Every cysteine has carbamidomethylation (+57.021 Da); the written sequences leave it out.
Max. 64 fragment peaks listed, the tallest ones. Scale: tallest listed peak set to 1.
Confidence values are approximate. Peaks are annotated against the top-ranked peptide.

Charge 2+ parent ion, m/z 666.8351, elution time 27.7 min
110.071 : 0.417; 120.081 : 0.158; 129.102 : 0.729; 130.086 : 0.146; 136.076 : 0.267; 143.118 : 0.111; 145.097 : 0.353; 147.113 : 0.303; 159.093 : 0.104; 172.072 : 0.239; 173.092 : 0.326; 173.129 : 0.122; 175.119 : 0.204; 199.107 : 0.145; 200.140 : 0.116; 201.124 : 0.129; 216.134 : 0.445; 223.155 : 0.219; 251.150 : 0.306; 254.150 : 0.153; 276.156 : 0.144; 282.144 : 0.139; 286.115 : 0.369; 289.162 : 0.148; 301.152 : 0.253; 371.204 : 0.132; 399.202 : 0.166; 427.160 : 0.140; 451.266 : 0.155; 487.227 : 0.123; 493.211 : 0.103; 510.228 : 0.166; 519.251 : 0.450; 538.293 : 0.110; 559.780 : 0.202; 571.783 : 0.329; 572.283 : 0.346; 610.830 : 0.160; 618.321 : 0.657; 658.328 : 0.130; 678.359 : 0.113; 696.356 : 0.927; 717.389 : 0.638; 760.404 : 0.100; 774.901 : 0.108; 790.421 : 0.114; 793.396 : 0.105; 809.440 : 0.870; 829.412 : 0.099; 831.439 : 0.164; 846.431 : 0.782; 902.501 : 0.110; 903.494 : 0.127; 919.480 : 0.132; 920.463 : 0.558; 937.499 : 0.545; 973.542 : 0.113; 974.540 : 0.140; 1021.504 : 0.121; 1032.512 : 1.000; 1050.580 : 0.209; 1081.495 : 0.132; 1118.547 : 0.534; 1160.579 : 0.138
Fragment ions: 175.12 y1, 289.16 y2, 519.25 y4, 618.32 y5, 717.39 y6, 846.43 y7, 1032.51 y8, 1160.58 y9, 173.09 b2, 301.15 b3, 487.23 b4, 829.41 y7-17, 571.78 y9-18^2, 145.10 a2, 159.09 imm W, 572.28 y9-18^2 isotope
Sequence: TAQWEVVTENR - 90%
Mods: none; Molecular formula: C57H89N17O20; Calculated mass: 1331.6470 Da; Mass error: +6.5 ppm; Bonds covered: 8 of 10; Neutral mass: 1331.656 Da; Order not shown by the fragments: T1-A2, T8-E9

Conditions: Source species: Scophthalmus maximus. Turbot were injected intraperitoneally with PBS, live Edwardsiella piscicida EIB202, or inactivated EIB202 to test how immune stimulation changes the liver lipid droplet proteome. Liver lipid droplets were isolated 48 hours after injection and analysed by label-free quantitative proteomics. The sample: material: liver lipid droplets; time: 48 hours post-injection; treatment: PBS injection (control). Enzyme used for proteolysis: trypsin. Instrument used: Q Exactive HF. Fragmentation used: HCD.